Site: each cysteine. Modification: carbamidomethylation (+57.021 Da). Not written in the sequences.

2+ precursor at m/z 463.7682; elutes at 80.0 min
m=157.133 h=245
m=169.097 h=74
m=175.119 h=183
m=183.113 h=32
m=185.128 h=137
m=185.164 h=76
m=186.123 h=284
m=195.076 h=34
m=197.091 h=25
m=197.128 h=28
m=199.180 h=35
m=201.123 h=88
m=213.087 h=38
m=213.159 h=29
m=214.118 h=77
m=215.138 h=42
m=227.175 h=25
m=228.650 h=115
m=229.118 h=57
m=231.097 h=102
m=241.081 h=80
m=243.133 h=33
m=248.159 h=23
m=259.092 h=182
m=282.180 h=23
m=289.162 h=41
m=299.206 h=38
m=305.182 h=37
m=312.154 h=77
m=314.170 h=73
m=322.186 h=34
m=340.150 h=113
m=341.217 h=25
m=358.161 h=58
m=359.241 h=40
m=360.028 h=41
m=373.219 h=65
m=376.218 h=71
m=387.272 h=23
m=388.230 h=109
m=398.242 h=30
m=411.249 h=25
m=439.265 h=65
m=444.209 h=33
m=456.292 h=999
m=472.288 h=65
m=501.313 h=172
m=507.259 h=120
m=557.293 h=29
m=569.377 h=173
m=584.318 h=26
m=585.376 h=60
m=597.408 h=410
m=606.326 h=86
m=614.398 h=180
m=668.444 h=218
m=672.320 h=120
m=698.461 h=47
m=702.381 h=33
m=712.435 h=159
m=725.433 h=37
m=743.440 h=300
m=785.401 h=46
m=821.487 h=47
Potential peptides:
#1 EEVIPALR | 0.99
PTMs: none; Calculated mass: 925.5233 Da; Precursor error: -1.5 ppm; Matched intensity: 37%; Backbone bonds with an ion: 5 of 7; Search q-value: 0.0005; Source protein: 5-methyltetrahydropteroyltriglutamate--homocysteine methyltransferase (metE, O67606); Order not shown by the fragments: A6-L7
Peak assignments: y(1) (175.119), y(4)++ (228.650), a(2) (231.097), b(2)-H2O (241.081), b(2) (259.092), int(IPA) (282.180), b(3)-H2O (340.150), b(3) (358.161), y(3) (359.241), y(4)-NH3 (439.265), y(4) (456.292), y(5) (569.377), y(6) (668.444)

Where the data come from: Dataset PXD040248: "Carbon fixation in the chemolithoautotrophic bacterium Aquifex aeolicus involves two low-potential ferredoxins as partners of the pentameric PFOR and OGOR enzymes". The sample material stems from Aquifex aeolicus. Sample details: strain: VF5; material: cells; medium: SME mineral medium with thiosulfate under H2/CO2; time: late exponential phase; extract: total protein extract (5% SDS), S-Trap digestion. The protease used was trypsin. Tandem mass spectra were obtained on Q Exactive by means of HCD fragmentation.